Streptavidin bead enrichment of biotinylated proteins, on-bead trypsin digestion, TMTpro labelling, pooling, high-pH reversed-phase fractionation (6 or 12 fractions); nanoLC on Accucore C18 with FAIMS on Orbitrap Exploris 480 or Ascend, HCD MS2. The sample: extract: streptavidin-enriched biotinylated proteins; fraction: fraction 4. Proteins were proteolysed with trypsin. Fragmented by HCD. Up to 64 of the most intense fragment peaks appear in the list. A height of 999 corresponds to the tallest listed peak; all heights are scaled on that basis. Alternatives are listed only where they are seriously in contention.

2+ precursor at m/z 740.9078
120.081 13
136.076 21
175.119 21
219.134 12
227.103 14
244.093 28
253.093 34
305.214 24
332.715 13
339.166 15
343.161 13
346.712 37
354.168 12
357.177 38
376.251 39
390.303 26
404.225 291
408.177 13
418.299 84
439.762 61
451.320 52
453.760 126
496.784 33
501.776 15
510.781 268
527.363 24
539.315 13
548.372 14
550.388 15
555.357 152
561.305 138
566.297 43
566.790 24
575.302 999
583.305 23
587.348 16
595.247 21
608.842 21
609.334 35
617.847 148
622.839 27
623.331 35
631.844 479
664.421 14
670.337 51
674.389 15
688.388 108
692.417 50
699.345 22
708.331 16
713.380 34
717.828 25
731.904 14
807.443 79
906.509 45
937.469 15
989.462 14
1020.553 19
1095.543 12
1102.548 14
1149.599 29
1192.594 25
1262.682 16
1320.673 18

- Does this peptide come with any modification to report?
  Yes, report a TMTpro tag on the N-terminus.

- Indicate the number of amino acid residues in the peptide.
  Residues: 10.

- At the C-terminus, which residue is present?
  The residue is serine (S).

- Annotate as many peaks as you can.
  y2 +LS (219.13), y5 +NEL (575.30), b1 +[TMTpro]-I (418.30), b2 +H (555.36), b3 +H (692.42), b4 +D (807.44), b5 +V (906.51), b5++ (453.76), b6 +N (1020.55), b6++ (510.78), b7 +E (1149.60), b8 +L (1262.68), b8++ (631.84), b9++ +L (688.39), b6-H2O++ (501.78), b7-H2O++ (566.30), b7-NH3++ (566.79), b8-H2O++ (622.84), b8-NH3++ (623.33), a1 (390.30), a2 (527.36), a3 (664.42), prec-H2O++ (731.90), int NE (244.09), int HD (253.09), int NEL-H2O (339.17), int VNE (343.16), int NEL (357.18), cleaved tag (305.21)

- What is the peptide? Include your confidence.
  [TMTpro]-IHHDVNELLS (confidence 99%)

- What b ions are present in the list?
  b1, b2, b3, b4, b5, b6, b7, b8 and b9.